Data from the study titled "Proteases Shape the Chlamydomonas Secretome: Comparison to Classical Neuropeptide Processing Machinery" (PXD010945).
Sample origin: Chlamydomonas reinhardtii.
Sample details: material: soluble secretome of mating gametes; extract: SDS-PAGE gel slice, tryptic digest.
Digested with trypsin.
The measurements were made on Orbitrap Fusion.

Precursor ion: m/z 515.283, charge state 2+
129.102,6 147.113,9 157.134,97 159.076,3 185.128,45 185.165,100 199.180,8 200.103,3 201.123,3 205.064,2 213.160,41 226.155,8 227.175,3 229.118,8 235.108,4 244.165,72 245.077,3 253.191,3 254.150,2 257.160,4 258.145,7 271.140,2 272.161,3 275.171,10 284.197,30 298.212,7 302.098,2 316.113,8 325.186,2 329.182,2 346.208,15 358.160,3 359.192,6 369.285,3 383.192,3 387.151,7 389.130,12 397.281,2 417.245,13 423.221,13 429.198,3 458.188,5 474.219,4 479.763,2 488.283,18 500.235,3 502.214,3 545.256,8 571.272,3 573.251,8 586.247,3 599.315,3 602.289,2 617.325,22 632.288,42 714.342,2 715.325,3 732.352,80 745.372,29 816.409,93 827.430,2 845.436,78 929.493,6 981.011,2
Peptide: ALLDEAAAQK, probability 99%
PTMs: none | Chemical formula: C44H76N12O16 | Bonds covered: 9 of 9 | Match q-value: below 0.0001 | Taxon: Chlamydomonas reinhardtii | Measured neutral mass: 1028.551 Da
Peak assignments:
129.102,6(y1-H2O+) 147.113,9(y1+) 157.134,97(a2+) 159.076,3(?) 185.128,45(b2+) 185.165,100(?) 199.180,8(int. LL-CO) 200.103,3(int. AQ) 201.123,3(int. LD-CO) 205.064,2(?) 213.160,41(?) 226.155,8(?) 227.175,3(int. LL) 229.118,8(int. LD) 235.108,4(?) 244.165,72(?) 245.077,3(int. DE) 253.191,3(?) 254.150,2(?) 257.160,4(y2-H2O+) 258.145,7(y2-NH3+) 271.140,2(int. AAQ) 272.161,3(?) 275.171,10(y2+) 284.197,30(?) 298.212,7(b3+) 302.098,2(?) 316.113,8(int. DEA) 325.186,2(?) 329.182,2(y3-NH3+) 346.208,15(y3+) 358.160,3(int. LDE) 359.192,6(?) 369.285,3(?) 383.192,3(?) 387.151,7(int. DEAA) 389.130,12(?) 397.281,2(?) 417.245,13(y4+) 423.221,13(y8++) 429.198,3(int. LDEA) 458.188,5(?) 474.219,4(?) 479.763,2(y9++) 488.283,18(y5+) 500.235,3(?) 502.214,3(?) 545.256,8(?) 571.272,3(?) 573.251,8(?) 586.247,3(?) 599.315,3(y6-H2O+) 602.289,2(?) 617.325,22(y6+) 632.288,42(?) 714.342,2(y7-H2O+) 715.325,3(y7-NH3+) 732.352,80(y7+) 745.372,29(?) 816.409,93(?) 827.430,2(y8-H2O+) 845.436,78(y8+) 929.493,6(?) 981.011,2(?)